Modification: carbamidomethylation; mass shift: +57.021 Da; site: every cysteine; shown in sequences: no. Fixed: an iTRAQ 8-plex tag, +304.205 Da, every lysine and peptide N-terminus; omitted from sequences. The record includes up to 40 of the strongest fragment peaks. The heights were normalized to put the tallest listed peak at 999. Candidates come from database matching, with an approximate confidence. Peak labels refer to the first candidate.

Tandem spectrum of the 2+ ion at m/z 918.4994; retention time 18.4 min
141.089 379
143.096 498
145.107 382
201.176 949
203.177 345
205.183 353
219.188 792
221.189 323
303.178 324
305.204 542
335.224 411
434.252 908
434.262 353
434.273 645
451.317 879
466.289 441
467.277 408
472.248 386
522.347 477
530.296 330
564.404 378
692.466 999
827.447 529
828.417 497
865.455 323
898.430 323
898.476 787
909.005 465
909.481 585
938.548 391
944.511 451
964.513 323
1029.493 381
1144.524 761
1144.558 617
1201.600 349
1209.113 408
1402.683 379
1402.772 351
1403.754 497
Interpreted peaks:
- 434.252: b1
- 451.317: y1
- 522.347: y2
- 692.466: y4
- 898.430: b5
- 909.481: precursor-18(2+)
- 1029.493: b6
- 1144.524: b7
Potential peptides:
1. ETYEAMDGLAK (prob. 99%)
Chemical formula: C66[13C]14H130N18[15N]2O26S; Monoisotopic mass: 1834.9596 Da; Mass error: +13.4 ppm; Order not shown by the fragments: T2-A5, G8-L9

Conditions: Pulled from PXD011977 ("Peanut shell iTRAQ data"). Source organism: Arachis hypogaea. Cleaved with trypsin. Instrument: TripleTOF 5600.